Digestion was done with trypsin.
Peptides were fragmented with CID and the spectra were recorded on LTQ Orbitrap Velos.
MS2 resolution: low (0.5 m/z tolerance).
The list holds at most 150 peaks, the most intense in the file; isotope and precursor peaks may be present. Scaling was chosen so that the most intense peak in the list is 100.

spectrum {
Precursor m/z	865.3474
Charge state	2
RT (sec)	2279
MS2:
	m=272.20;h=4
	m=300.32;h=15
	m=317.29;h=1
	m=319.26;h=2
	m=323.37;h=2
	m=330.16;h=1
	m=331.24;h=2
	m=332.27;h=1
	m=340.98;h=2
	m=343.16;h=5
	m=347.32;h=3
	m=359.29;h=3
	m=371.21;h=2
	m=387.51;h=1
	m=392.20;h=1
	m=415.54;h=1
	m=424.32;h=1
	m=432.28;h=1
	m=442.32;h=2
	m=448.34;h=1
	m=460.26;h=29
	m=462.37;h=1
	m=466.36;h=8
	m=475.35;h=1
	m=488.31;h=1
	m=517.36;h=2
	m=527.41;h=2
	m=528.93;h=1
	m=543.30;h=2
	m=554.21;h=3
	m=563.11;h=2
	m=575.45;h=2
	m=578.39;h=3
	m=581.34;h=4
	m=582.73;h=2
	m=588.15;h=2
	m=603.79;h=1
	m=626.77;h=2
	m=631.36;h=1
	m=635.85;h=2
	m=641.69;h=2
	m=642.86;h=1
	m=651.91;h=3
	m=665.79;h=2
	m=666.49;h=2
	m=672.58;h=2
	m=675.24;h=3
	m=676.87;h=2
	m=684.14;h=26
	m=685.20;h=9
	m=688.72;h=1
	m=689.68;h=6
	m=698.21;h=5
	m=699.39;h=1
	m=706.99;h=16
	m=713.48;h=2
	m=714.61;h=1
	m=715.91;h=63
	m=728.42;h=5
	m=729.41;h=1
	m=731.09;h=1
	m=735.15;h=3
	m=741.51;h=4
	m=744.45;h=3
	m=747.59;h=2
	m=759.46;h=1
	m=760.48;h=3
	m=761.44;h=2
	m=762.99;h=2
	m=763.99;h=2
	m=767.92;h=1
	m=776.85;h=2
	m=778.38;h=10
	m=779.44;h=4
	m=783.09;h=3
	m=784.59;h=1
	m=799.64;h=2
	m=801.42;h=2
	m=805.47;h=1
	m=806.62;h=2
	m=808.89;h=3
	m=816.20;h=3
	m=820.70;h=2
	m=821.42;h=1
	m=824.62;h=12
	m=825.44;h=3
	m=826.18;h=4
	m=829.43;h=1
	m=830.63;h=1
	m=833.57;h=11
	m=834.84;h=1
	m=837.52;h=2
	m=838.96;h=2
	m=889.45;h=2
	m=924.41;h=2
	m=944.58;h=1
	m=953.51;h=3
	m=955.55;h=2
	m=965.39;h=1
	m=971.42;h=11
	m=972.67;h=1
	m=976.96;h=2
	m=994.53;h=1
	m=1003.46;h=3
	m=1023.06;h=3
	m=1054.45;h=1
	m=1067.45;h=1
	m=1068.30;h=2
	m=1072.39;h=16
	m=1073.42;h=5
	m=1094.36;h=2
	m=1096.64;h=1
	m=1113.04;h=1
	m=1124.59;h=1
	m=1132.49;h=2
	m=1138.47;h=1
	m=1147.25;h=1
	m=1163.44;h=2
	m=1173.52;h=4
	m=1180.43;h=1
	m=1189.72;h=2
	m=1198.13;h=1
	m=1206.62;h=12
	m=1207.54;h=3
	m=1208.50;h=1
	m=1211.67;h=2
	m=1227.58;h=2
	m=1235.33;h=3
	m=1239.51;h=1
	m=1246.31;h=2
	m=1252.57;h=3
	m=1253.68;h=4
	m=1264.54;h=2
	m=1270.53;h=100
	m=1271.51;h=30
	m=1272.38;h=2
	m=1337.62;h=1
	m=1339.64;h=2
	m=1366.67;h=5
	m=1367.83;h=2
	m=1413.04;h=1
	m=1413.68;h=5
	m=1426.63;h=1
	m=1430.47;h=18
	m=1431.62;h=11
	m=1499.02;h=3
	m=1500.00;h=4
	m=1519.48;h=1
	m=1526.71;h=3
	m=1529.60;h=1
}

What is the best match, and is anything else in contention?
LWC(cam)PTTENM(ox)DM(ox)DGK - confident

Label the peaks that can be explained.
- a_2, 272.20
- b_2, 300.32
- b_3, 460.26
- y_4, 466.36
- y_5, 581.34
- y_11(2+), 635.85
- y_12-H2O(2+), 706.99
- y_12(2+), 715.91
- y_6, 728.42
- y_6 M+1, 729.41
- b_6-H2O, 741.51
- y_13(2+), 808.89
- y_8-H2O, 953.51
- y_8, 971.42
- y_9, 1072.39
- y_9 M+1, 1073.42
- y_10, 1173.52
- y_11-H2O, 1252.57
- y_11, 1270.53
- y_11 M+1, 1271.51
- y_12, 1430.47
- y_12 M+1, 1431.62
- b_12, 1526.71

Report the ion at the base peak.
The ion observed at m/z 1270.53 is y_11. It represents the last 11 residues (PTTENMDMDGK), charge 1+.